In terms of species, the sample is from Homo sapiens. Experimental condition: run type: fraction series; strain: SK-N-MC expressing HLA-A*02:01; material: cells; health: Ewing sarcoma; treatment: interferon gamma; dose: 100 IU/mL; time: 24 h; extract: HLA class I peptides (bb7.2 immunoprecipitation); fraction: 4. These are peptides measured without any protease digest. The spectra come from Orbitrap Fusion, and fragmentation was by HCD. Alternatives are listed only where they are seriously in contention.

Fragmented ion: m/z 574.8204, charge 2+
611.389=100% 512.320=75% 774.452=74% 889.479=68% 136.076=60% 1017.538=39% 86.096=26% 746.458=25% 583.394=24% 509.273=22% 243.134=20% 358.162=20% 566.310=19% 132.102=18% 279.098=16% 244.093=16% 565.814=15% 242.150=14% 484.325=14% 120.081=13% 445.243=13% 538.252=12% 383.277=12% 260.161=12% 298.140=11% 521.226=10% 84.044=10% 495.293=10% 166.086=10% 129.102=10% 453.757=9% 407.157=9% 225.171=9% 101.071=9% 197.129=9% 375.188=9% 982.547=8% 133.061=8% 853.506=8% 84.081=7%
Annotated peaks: 132.102 -> y1; 260.161 -> y2; 375.188 -> y3; 538.252 -> y4; 383.277 -> b3; 512.320 -> b4; 611.389 -> b5; 774.452 -> b6; 889.479 -> b7; 445.243 -> b7 2+; 1017.538 -> b8; 509.273 -> b8 2+; 242.150 -> y2-H2O; 243.134 -> y2-NH3; 358.162 -> y3-NH3; 521.226 -> y4-NH3; 495.293 -> b4-NH3; 484.325 -> a4; 583.394 -> a5; 746.458 -> a6; 565.814 -> parent-H2O 2+; 566.310 -> parent-NH3 2+; 244.093 -> internal DQ; 279.098 -> internal YD; 407.157 -> internal YDQ; 84.044 -> imm(E-H2O); 86.096 -> imm(L/I); 101.071 -> imm(Q); 136.076 -> imm(Y)
Ranked matches:
* RLLEVYDQL - confident
Modifications: none
Matched intensity: 88%
Backbone bonds with an ion: 6 of 8
Protein's organism: Homo sapiens
Residues the ladder does not order: R1-L3